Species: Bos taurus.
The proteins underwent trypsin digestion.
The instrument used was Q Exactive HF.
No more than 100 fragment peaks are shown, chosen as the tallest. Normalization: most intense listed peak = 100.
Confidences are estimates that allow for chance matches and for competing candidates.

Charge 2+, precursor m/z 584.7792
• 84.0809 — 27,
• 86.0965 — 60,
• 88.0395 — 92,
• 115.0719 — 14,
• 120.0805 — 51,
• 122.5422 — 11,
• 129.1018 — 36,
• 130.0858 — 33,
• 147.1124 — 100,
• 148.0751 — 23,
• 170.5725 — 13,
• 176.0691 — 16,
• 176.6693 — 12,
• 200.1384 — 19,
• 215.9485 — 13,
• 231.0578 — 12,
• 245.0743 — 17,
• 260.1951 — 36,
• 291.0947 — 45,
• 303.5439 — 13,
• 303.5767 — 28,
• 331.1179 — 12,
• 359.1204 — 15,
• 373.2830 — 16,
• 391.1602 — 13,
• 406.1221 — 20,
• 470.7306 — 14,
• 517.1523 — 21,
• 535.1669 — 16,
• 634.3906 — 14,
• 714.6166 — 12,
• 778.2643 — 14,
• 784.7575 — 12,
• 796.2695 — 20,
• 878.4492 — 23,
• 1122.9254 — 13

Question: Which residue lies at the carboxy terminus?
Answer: Lysine (K).

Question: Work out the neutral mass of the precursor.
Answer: The neutral mass is 1167.544 Da, from (m/z − 1.00728) × 2.

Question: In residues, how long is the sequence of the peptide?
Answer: It contains 9 residues.

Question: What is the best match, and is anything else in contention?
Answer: (fo)-FDDENFILK, fairly high, 90%

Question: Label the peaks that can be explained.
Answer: 84.0809 imm K-NH3, 86.0965 imm L/I, 88.0395 imm D, 120.0805 imm F, 129.1018 y1-H2O, 130.0858 y1-NH3, 147.1124 y1, 148.0751 a1, 176.0691 b1, 231.0578 internal-DD, 245.0743 internal-DE, 260.1951 y2, 291.0947 b2, 359.1204 internal-DEN, 373.2830 y3, 391.1602 internal-ENF, 406.1221 b3, 517.1523 b4-H2O, 535.1669 b4, 634.3906 y5, 778.2643 b6-H2O, 796.2695 b6, 878.4492 y7

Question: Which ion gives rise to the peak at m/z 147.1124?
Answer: The m/z 147.1124 peak is y1, meaning the last residue (K), charge 1+.

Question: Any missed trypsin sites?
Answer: No missed cleavages.